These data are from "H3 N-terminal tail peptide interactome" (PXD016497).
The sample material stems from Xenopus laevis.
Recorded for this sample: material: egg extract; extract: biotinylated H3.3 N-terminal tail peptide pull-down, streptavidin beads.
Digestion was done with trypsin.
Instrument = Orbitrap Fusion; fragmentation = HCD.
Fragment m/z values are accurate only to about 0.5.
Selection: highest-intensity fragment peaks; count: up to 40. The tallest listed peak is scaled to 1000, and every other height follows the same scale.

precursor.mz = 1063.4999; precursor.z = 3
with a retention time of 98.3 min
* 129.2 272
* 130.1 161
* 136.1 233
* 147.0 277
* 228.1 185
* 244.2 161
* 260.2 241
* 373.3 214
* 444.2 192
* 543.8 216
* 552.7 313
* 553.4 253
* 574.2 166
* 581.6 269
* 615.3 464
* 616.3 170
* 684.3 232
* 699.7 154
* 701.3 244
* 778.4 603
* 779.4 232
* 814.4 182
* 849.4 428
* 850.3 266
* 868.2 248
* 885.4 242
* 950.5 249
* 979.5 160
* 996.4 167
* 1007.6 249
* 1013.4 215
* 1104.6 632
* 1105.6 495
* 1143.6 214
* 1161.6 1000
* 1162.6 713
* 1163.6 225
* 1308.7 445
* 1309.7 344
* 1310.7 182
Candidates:
1. LNSEEQLAQYMSDAGNEFGPGTAYGNALIK - firm, 99%
Modifications: none; Chemical formula: C138H210N36O49S; Monoisotopic mass: 3187.4768 Da; Precursor mass error: +0.3 ppm; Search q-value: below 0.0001; Taxon: Xenopus laevis; Neutral mass: 3187.478 Da; Residues the ladder does not order: L1-N2, S3-Q6, Y10-E17, G25-A27
Matched peaks: 136.1 imm Y, 147.0 y1, 228.1 b2, 260.2 y2, 373.3 y3, 444.2 b4 or y4, 552.7 y11 2+, 581.6 y12 2+, 615.3 y6, 616.3 y6 isotope, 684.3 b6-NH3, 701.3 b6, 778.4 y7, 779.4 y7 isotope, 814.4 b7, 849.4 y8, 850.3 y8 isotope, 885.4 b8, 950.5 y9, 996.4 b9-NH3, 1007.6 y10, 1013.4 b9, 1104.6 y11, 1105.6 y11 isotope, 1143.6 y12-H2O or y22-H2O 2+, 1161.6 y12, 1162.6 y12 isotope, 1308.7 y13, 1309.7 y13 isotope